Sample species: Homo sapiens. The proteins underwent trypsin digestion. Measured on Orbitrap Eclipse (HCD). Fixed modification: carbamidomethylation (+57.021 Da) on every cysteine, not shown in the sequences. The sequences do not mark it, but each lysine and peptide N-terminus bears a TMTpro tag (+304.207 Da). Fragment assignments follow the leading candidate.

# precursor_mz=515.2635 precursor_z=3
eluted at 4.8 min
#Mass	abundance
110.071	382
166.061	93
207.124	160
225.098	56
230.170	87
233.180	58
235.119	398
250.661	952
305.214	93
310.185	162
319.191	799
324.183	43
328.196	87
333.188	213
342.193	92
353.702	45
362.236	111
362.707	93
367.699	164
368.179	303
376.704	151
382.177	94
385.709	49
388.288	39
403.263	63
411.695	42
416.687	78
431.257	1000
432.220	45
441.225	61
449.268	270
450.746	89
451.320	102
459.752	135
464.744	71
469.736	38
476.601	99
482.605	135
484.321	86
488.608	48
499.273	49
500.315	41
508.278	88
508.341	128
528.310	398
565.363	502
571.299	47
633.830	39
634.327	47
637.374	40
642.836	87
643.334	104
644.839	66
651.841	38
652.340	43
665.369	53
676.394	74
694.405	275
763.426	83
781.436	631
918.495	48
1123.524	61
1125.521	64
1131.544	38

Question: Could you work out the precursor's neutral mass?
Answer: 1542.769 Da, i.e. (m/z − 1.00728) × 3.

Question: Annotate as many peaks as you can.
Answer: {"b2-H3PO4": 431.257, "y5": 781.436, "y3": 565.363, "int. PH": 235.119, "b3-H3PO4": 528.310, "imm. H": 110.071, "y4": 694.405, "b4-H3PO4 2+": 333.188, "int. PH-CO": 207.124, "b5-H3PO4 2+": 376.704, "y6 2+": 459.752, "precursor-H3PO4 3+": 482.605, "y2": 508.341, "b1": 362.236, "y1": 451.320, "b4 2+": 382.177, "intact tag": 305.214, "y6-H2O 2+": 450.746, "y7 2+": 508.278, "y5-H2O": 763.426, "b5-H2O 2+": 416.687, "y4-H2O": 676.394, "b6-H3PO4 2+": 441.225, "int. HS": 225.098, "b4-H3PO4": 665.369, "y7-H2O 2+": 499.273, "y6": 918.495, "b7-H3PO4 2+": 469.736}

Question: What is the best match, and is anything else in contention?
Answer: GS[Phospho]PHSEGGK, confident

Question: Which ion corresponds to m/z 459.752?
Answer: Identity of m/z 459.752: y6 2+ - the last 6 residues (HSEGGK), charge 2+.

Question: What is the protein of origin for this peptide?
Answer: Nuclear receptor corepressor 2 (NCOR2, Q9Y618), residues 2193 to 2201.

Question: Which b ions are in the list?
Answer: b1 and b4.